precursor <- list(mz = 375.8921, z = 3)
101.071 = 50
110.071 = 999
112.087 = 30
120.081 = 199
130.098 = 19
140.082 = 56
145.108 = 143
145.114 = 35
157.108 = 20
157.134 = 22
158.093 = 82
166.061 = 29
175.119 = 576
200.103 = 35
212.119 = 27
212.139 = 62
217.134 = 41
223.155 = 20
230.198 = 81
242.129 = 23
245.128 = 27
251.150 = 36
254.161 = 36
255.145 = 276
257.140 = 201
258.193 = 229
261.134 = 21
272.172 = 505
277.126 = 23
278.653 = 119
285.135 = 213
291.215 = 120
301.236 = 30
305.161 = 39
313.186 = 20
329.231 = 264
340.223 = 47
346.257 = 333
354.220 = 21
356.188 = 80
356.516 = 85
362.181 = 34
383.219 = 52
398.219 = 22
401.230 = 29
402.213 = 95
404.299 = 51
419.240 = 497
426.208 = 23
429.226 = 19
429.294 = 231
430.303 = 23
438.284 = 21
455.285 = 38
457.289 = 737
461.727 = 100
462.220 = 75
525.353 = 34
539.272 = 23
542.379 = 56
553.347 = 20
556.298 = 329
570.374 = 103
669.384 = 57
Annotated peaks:
y1 +R	175.12
y2 +P	272.17
y3 +F	419.24
y4 +H	556.30
y4^2	278.65
y5 +I	669.38
b1 +(+144.10)-L	258.19
b2 +A	329.23
b3 +Q	457.29
b4 +I	570.37
b5^2 +H	354.22
y1-H2O	157.11
y1-NH3	158.09
y2-H2O	254.16
y2-NH3	255.15
y3-H2O	401.23
y3-NH3	402.21
y4-NH3	539.27
b4-NH3	553.35
a1	230.20
a2	301.24
a3	429.29
a4	542.38
int AQ	200.10
int FP-CO	217.13
int IH-CO	223.16
int FP	245.13
int IH	251.15
int HF-CO	257.14
int HF	285.14
int AQI	313.19
int IHF	398.22
imm. Q	101.07
imm. H	110.07
imm. R-NH3	112.09
imm. F	120.08
whole tag	145.11
First choice: (+144.10)-LAQIHFPR
ID confidence: confident
Modifications: an iTRAQ 4-plex tag on the N-terminus | Formula: C50[13C]3H84N15[15N]O11 | Calculated monoisotopic mass: 1124.6576 Da | Error: -2.8 ppm | Backbone bonds with an ion: 7 of 7 | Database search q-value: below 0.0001 | Stretches of unproven order: none

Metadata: The sample is from Mus musculus. Conditions of this sample: material: sperm; itraq mix: Cmtm4 knockout and wild type. Protease for the digest: trypsin. Spectra were acquired on Q Exactive.